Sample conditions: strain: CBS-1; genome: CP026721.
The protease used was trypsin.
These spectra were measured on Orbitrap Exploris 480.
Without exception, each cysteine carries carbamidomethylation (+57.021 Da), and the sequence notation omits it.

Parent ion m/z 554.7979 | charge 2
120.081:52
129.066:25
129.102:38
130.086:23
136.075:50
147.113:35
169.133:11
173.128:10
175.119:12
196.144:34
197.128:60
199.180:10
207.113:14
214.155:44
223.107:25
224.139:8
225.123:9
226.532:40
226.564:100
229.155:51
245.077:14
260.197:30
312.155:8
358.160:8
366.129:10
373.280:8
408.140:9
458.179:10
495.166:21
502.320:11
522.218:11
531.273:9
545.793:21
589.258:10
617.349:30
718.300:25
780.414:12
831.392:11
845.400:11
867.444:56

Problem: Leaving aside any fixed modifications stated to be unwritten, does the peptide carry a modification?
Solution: No reportable modification.

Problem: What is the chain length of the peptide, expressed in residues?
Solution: Residue count: 9.

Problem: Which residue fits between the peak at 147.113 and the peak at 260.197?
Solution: Peak-to-peak difference 113.084; matches leucine or isoleucine (L/I), residue mass 113.084.

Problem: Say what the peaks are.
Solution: [(147.113, "y1 +K"), (260.197, "y2 +L"), (373.280, "y3 +I"), (502.320, "y4 +E"), (617.349, "y5 +D"), (780.414, "y6 +Y"), (867.444, "y7 +S"), (129.102, "y1-H2O"), (130.086, "y1-NH3"), (224.139, "b2-H2O"), (225.123, "b2-NH3"), (312.155, "b3-NH3"), (589.258, "b5-H2O"), (718.300, "b6-H2O"), (831.392, "b7-H2O"), (214.155, "a2"), (545.793, "p-H2O++"), (245.077, "internal DE"), (358.160, "internal DEI"), (366.129, "internal SYD"), (408.140, "internal YDE"), (136.075, "Imm-Y")]

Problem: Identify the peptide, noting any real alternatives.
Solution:
  QISYDEILK [firm, 99%]

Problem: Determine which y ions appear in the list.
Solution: y1, y2, y3, y4, y5, y6 and y7.

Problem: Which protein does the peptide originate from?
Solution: TIGR03960 family radical SAM protein (CBS1_02955, A0ABX5QQQ5), residues 381 to 389.

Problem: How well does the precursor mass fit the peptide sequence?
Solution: From the calculated m/z, 554.7979, an error of +0.1 ppm follows.

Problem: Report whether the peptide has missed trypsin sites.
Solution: None present.